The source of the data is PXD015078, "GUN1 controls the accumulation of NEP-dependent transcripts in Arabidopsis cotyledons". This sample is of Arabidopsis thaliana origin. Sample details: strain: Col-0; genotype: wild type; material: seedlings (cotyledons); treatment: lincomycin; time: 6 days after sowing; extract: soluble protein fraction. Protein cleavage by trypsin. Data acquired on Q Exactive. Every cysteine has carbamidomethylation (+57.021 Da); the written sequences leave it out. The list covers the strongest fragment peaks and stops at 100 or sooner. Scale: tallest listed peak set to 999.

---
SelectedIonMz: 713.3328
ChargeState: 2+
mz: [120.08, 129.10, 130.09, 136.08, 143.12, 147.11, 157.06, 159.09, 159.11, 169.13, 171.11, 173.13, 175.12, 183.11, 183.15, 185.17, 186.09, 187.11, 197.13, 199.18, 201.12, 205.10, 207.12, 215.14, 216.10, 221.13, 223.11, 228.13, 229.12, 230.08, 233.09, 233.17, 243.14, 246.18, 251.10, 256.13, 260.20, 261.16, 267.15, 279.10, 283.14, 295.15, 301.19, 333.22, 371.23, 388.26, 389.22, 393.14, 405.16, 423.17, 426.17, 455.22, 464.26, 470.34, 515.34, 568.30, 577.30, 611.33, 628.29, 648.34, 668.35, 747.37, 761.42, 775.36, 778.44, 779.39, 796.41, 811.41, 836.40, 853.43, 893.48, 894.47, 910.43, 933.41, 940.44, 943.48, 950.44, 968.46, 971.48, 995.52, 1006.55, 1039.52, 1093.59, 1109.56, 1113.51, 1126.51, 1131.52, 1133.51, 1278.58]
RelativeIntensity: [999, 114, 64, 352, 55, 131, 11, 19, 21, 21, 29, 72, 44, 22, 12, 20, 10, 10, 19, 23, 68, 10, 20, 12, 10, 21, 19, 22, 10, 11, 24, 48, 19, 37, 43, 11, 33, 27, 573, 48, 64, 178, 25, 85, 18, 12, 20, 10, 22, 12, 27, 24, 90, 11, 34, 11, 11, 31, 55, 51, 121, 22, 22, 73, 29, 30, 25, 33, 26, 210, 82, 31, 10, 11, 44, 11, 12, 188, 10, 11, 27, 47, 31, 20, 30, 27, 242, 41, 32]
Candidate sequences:
1. FFYDGQGFMSVK (very strong)
Precursor mass error: +5.3 ppm
Explained intensity: 69%
Bonds covered: 11 of 11
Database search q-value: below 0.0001
Annotation: immonium F 120.08 | y1-H2O 129.10 | y1-NH3 130.09 | immonium Y 136.08 | y1 147.11 | internal SV-CO 159.11 | internal GQ 186.09 | internal SV 187.11 | internal GF 205.10 | y2 246.18 | internal YD-CO 251.10 | a2 267.15 | internal YD 279.10 | b2 295.15 | y3 333.22 | internal GFMS 423.17 | internal FYD 426.17 | y4 464.26 | y5 611.33 | y6 668.35 | y7 796.41 | y8-NH3 836.40 | y8 853.43 | y9-H2O 950.44 | y9 968.46 | y10-H2O 1113.51 | y10 1131.52 | y11 1278.58